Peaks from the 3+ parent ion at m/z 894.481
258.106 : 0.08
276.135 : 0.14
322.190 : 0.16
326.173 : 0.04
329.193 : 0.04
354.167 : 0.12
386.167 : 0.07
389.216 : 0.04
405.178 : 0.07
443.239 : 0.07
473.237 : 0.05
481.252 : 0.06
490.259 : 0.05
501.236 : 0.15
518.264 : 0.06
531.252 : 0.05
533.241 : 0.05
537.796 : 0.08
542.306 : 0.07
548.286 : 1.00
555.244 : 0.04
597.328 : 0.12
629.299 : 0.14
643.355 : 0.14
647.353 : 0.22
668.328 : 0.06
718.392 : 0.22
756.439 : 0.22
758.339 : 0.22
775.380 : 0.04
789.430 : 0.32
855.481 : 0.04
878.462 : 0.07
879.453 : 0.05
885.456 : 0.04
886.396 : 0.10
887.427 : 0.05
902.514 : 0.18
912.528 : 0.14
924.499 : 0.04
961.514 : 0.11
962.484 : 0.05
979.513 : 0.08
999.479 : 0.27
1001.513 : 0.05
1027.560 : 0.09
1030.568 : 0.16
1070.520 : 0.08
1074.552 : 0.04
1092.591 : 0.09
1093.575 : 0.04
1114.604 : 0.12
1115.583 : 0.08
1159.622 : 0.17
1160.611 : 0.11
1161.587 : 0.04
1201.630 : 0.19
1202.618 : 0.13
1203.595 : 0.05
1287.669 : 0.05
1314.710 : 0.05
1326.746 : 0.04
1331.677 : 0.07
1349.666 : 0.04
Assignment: IPADVD(+57.02)PLTITSSLSSDGVLTVNGPR
Confidence: 45%
Close rivals: (+57.02)-IPADVDPLTITSSLSSDGVLTVNGPR 35%; IPAD(+57.02)VDPLTITSSLSSDGVLTVNGPR 5%
The doubt is over which residue is modified.
Species: Homo sapiens
Fragment assignments for the leading candidate:
- y_3, 329.193
- y_4, 443.239
- y_5, 542.306
- internal PADVD(+57.02), 555.244
- y_6, 643.355
- b_6, 668.328
- y_7, 756.439
- b_8, 878.462
- y_9, 912.528
- b_9-H2O, 961.514
- b_9, 979.513
- y_10, 1027.560
- b_10, 1092.591
- y_21^2+, 1093.575
- y_11, 1114.604
- y_12, 1201.630
- y_13, 1314.710

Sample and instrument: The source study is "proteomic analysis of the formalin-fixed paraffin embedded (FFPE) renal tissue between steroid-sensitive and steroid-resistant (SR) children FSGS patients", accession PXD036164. The sample was prepared from Homo sapiens. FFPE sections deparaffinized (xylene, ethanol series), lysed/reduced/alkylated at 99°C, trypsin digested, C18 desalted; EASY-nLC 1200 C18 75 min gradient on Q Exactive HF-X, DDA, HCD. Sample conditions: material: kidney biopsy, formalin-fixed paraffin-embedded; clinical group: focal segmental glomerulosclerosis (children). The peptides result from digestion with trypsin. Fragmentation | HCD.